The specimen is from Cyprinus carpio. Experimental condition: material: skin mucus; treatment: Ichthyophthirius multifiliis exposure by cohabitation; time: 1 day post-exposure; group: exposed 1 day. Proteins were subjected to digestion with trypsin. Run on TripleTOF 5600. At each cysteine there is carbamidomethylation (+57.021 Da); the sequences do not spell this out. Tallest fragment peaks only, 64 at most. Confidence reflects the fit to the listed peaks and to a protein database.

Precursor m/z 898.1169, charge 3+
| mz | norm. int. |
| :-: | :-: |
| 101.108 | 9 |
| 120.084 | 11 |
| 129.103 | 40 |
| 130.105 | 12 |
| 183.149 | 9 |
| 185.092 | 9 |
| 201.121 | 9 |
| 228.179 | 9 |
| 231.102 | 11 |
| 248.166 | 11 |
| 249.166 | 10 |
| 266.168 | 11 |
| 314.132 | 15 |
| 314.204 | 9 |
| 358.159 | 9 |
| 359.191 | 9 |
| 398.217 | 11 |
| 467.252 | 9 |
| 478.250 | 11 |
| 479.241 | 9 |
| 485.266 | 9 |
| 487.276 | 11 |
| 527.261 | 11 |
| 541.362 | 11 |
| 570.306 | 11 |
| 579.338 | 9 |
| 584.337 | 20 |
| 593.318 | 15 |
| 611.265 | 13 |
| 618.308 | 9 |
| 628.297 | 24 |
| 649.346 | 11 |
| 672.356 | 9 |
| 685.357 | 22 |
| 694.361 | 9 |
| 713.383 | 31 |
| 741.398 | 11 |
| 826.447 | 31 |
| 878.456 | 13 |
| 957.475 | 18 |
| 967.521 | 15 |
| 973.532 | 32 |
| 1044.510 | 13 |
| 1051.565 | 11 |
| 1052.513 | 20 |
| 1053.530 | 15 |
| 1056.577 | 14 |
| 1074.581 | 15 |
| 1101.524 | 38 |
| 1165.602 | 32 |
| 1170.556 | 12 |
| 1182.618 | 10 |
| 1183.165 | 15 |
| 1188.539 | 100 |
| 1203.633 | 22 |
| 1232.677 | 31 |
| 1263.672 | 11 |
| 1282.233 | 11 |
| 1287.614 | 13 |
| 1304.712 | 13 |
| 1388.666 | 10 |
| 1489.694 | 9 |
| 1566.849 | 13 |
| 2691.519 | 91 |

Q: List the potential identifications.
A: KQVEVELFTETTVSGSSEITENHK
Match probability: 99%

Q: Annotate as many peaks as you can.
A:
| m/z | ion |
|---|---|
| 398.217 | y3 |
| 527.261 | y4 |
| 628.297 | y5 |
| 741.398 | y6 |
| 957.475 | y8 |
| 479.241 | y8²⁺ |
| 1044.510 | y9 |
| 1101.524 | y10 |
| 1188.539 | y11 |
| 1287.614 | y12 |
| 1388.666 | y13 |
| 1489.694 | y14 |
| 485.266 | b4 |
| 584.337 | b5 |
| 713.383 | b6 |
| 973.532 | b8 |
| 487.276 | b8²⁺ |
| 1074.581 | b9 |
| 1203.633 | b10 |
| 129.103 | y1-H2O |
| 1170.556 | y11-H2O |
| 467.252 | b4-H2O |
| 1056.577 | b9-H2O |
| 593.318 | b10-H2O²⁺ |
| 694.361 | b12-H2O²⁺ |
| 101.108 | a1 |
| 358.159 | EVE internal |

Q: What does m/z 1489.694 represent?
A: The peak at m/z 1489.694 is y14: the last 14 residues (TTVSGSSEITENHK), charge 1+.

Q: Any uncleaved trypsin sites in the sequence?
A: 1, after K1.